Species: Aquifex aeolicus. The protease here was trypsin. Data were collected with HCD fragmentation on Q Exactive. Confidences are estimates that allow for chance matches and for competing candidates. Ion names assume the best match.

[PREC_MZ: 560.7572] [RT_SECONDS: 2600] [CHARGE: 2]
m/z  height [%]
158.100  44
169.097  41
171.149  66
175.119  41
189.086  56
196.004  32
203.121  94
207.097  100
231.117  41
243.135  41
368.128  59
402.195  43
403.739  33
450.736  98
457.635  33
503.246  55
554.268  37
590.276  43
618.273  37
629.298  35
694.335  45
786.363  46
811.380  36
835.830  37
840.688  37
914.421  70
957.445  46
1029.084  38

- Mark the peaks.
  y2 = 207.097; y5 = 503.246; y9 = 957.445; b3 = 368.128; b5 = 618.273; b7 = 786.363; b8 = 914.421; y2-H2O = 189.086; a5 = 590.276

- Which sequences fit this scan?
  YGM(ox)IHPAQST, probability 99%

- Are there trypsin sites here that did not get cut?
  None present.

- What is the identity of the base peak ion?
  Peak at m/z 207.097, assigned y2: the last 2 residues (ST), charge 1+.